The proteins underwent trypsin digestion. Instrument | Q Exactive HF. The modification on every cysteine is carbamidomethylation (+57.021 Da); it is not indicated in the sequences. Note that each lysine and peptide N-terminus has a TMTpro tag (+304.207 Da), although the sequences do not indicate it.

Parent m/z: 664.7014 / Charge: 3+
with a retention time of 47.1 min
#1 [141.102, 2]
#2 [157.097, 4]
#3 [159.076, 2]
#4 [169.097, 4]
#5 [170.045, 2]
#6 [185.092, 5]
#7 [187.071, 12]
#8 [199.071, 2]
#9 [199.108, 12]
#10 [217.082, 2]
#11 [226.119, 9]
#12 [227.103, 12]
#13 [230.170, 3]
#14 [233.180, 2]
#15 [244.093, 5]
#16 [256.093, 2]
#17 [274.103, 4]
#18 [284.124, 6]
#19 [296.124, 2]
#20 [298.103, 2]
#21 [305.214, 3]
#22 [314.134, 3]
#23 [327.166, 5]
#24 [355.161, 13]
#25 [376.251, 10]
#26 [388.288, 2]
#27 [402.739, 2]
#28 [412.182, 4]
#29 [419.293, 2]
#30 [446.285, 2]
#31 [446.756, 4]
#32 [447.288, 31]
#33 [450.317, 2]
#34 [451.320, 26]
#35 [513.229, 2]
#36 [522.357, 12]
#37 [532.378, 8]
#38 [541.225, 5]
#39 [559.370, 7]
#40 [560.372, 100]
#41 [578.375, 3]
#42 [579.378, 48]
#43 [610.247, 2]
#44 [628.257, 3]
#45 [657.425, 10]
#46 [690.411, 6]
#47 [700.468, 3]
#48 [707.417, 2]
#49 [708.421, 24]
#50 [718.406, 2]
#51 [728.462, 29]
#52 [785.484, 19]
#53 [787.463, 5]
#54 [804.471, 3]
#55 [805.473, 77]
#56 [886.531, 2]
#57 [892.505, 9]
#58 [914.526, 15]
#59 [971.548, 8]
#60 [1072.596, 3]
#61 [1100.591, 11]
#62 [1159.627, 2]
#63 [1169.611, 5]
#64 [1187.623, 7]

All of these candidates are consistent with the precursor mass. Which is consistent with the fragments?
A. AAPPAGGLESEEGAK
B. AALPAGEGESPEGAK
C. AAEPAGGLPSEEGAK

Option B. Compare the matched b and y ions: 6 for A, 17 for B and 7 for C.

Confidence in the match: almost certain, 99%
Labelled peaks: 560.372 (b3) | 805.473 (y5) | 579.378 (y3) | 447.288 (b2) | 728.462 (b5) | 451.320 (y1) | 708.421 (y4) | 785.484 (b6) | 914.526 (b7) | 355.161 (internal PAGE) | 187.071 (internal GE) | 522.357 (y2) | 227.103 (internal PE) | 199.108 (internal PE-CO) | 1100.591 (b9) | 376.251 (b1) | 657.425 (b4) | 892.505 (y6) | 226.119 (internal PAG) | 971.548 (b8) | 532.378 (a3) | 1187.623 (b10) | 690.411 (y4-H2O) | 284.124 (internal PEG) | 787.463 (y5-H2O) | 244.093 (internal GEG) | 185.092 (internal SP) | 1169.611 (b10-H2O) | 541.225 (internal PAGEGE) | 169.097 (internal PA) | 274.103 (internal GES) | 157.097 (internal SP-CO) | 412.182 (internal PAGEG) | 446.756 (y6²⁺) | 700.468 (a5) | 305.214 (intact tag) | 314.134 (internal ESP) | 1072.596 (a9) | 159.076 (internal GE-CO) | 886.531 (a7) | 141.102 (internal PA-CO) | 256.093 (internal GES-H2O) | 1159.627 (a10) | 419.293 (a2) | 199.071 (internal ES-H2O) | 217.082 (internal ES) | 296.124 (internal ESP-H2O)